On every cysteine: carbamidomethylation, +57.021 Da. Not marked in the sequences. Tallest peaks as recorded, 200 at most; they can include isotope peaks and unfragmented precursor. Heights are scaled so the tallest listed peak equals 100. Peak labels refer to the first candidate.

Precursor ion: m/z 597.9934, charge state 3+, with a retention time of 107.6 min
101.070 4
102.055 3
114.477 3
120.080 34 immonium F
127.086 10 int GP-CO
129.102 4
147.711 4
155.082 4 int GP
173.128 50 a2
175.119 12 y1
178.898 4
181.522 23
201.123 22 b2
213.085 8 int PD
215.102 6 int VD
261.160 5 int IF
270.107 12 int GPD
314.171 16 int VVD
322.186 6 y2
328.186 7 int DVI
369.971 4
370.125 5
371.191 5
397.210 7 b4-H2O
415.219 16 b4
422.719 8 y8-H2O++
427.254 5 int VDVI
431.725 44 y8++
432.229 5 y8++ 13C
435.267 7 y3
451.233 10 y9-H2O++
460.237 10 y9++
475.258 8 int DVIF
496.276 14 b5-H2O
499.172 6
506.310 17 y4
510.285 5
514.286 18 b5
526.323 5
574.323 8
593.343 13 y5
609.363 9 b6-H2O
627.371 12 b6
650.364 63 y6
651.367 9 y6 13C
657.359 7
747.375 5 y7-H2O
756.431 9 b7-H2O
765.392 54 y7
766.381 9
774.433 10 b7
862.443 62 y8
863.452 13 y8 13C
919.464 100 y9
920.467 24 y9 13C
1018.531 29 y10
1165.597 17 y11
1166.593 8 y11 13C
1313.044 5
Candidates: {"TVVDVIFVGPDGSALFR": "very strong"}
Formula: C83H130N20O24
Matched intensity: 88%
Bond coverage: 14 of 16
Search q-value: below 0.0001
Source protein: Rhoptry neck protein RON8 (RON8, S8F1T4)
Protein positions: 1220-1236
Protein's organism: Toxoplasma gondii
Neutral mass: 1790.958 Da
Residues the ladder does not order: T1-V2, V3-D4

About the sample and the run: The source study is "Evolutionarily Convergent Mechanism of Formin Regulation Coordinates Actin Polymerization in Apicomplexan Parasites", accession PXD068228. Sample: Toxoplasma gondii ME49. Sample conditions: strain: ME49; extract: in-gel tryptic digest. Proteins were subjected to digestion with trypsin. Data were collected on Orbitrap Eclipse.